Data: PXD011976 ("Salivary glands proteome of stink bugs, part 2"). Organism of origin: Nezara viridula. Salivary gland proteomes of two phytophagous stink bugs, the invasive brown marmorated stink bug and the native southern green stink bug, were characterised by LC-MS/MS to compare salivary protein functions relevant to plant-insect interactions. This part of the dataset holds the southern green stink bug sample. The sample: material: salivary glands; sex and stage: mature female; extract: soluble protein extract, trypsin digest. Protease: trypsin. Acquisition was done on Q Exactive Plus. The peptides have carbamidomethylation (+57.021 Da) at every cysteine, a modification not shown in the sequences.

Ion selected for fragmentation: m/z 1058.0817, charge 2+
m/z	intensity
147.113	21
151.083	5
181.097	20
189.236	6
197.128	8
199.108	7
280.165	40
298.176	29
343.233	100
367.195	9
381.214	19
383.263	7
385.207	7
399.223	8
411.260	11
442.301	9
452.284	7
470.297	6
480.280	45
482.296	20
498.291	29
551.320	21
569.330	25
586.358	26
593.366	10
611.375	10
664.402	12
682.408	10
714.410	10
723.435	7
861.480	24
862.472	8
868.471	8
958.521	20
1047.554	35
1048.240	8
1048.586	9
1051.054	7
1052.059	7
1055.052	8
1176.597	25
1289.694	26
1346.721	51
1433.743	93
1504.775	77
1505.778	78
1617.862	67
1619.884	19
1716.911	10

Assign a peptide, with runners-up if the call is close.
1. LSPTVLASGLEWFQGSVPVK (confidence 99%)

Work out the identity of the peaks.
147.11 -> y1, 181.10 -> internal-PT-H2O, 197.13 -> internal-VP, 199.11 -> internal-PT, 280.17 -> b3-H2O, 298.18 -> b3, 343.23 -> y3, 381.21 -> b4-H2O, 385.21 -> internal-SPTV, 399.22 -> b4, 411.26 -> internal-PTVL, 442.30 -> y4, 470.30 -> a5, 480.28 -> b5-H2O, 482.30 -> internal-PTVLA, 498.29 -> b5, 569.33 -> y6-NH3, 586.36 -> y6, 593.37 -> b6-H2O, 611.38 -> b6, 664.40 -> b7-H2O, 682.41 -> b7, 714.41 -> y7, 861.48 -> y8, 1047.55 -> y9, 1176.60 -> y10, 1289.69 -> y11, 1346.72 -> y12, 1433.74 -> y13, 1504.78 -> y14, 1505.78 -> y14 isotope, 1617.86 -> y15, 1716.91 -> y16

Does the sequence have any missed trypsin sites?
It has none.

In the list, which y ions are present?
y1, y3, y4, y6, y7, y8, y9, y10, y11, y12, y13, y14, y15 and y16.

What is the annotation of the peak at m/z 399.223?
That's b4 at m/z 399.223, in other words the first 4 residues (LSPT), charge 1+.